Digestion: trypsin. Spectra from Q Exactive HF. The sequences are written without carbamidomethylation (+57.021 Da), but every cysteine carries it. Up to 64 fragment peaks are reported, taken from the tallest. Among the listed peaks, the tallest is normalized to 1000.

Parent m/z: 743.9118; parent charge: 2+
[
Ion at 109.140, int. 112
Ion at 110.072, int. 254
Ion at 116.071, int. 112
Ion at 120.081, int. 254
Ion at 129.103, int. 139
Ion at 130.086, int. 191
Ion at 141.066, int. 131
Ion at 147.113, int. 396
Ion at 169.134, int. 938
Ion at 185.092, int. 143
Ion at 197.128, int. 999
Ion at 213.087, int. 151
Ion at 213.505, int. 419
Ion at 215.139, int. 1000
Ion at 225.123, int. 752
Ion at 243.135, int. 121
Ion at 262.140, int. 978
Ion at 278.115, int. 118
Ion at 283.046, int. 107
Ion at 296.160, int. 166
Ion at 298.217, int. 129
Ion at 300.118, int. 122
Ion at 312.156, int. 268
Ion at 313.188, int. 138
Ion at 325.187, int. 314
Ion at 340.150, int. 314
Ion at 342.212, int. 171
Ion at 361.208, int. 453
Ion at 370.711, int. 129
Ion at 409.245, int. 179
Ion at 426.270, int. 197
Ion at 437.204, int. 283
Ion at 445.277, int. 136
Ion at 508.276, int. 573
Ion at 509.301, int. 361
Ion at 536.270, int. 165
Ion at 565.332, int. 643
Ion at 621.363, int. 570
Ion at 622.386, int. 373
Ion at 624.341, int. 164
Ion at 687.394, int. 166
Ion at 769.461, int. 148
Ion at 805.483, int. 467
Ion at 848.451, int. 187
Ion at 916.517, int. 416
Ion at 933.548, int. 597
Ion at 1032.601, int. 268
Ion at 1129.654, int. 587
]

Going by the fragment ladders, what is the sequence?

For the precursor at m/z 743.9118 in charge state 2+, the neutral mass is 1485.809 Da.

Take water plus a proton (19.018) as the start and read the y series from the C-terminus:
y1 147.113: +128.095 = K
y2 262.140: +115.027 = D
y3 361.208: +99.068 = V
y4 508.276: +147.068 = F
y5 621.363: +113.087 = L/I
y(n) 805.483: +184.120 = a mass that would fit A + L/I
y(n) 933.548: +128.065 = Q
y(n) 1032.601: +99.053 = V
y(n) 1129.654: +97.053 = P
Remainder from the last y ion to MH+: 357.16 = a stretch that the mass alone does not identify

These singly charged ions give only part of the sequence: (357.16 Da)PVQ(184.120 Da)LFVDK. I and L are not distinguished.

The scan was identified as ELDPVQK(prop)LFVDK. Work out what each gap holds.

357.16 Da is ELD, whose residues add up to 357.154.
184.120 Da is K(prop), whose residues add up to 184.121.
Its calculated mass is 1485.808 Da, and the precursor gives 1485.809.

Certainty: 90%
Peak assignments: a2+ (215.139) | int PV (197.128) | y2+ (262.140) | int PV-CO (169.134) | b2-H2O+ (225.123) | y9++ (565.332) | y7+ (933.548) | y9+ (1129.654) | y4+ (508.276) | y5+ (621.363) | y6+ (805.483) | y3+ (361.208) | y7-NH3+ (916.517) | y1+ (147.113) | int PVQ (325.187) | b3-H2O+ (340.150) | b4-H2O+ (437.204) | int DPV (312.156) | y8+ (1032.601) | imm. F (120.081) | int QK(prop)L (426.270) | y1-NH3+ (130.086) | b7-H2O+ (848.451) | b5-H2O+ (536.270) | int DP (213.087) | int PVQK(prop)LF (769.461) | int DP-CO (185.092) | y1-H2O+ (129.103) | int QK(prop) (313.188) | b2+ (243.135)